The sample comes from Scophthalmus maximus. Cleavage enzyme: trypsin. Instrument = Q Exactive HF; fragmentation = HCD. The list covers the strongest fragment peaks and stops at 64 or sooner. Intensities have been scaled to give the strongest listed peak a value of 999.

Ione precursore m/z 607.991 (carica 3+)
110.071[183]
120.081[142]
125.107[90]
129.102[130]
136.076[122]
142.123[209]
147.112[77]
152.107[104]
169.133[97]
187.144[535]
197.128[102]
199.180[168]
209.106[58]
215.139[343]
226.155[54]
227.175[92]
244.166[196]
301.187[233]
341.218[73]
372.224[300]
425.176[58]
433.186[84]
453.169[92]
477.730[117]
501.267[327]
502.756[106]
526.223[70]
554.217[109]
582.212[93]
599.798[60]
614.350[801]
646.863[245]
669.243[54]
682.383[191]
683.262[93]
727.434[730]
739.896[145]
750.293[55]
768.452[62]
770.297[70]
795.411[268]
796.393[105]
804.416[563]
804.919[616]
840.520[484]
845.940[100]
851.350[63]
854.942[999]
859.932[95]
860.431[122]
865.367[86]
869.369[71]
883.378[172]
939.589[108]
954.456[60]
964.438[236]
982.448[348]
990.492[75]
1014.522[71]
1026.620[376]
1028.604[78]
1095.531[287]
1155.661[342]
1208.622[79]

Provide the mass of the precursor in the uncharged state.
First m/z − 1.00728, then × 3: 1820.951 Da.

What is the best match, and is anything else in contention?
LTEDAHESVLLLEAGPK, very strong, 99%

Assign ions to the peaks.
110.071 is immonium H, 129.102 is y1-H2O, 147.112 is y1, 187.144 is a2, 197.128 is b2-H2O, 199.180 is internal LL-CO, 215.139 is b2, 226.155 is y2-H2O, 227.175 is internal LL, 244.166 is y2, 301.187 is y3, 372.224 is y4, 425.176 is internal AHES, 433.186 is b8-H2O(2+), 501.267 is y5, 614.350 is y6, 646.863 is y12(2+), 682.383 is y13(2+), 727.434 is y7, 739.896 is y14(2+), 795.411 is y15-H2O(2+), 804.416 is y15(2+), 804.919 is y15(2+) 13C, 840.520 is y8, 845.940 is y16-H2O(2+), 854.942 is y16(2+), 865.367 is b8-H2O, 883.378 is b8, 939.589 is y9, 954.456 is a9, 964.438 is b9-H2O, 982.448 is b9, 1026.620 is y10, 1095.531 is b10, 1155.661 is y11, 1208.622 is b11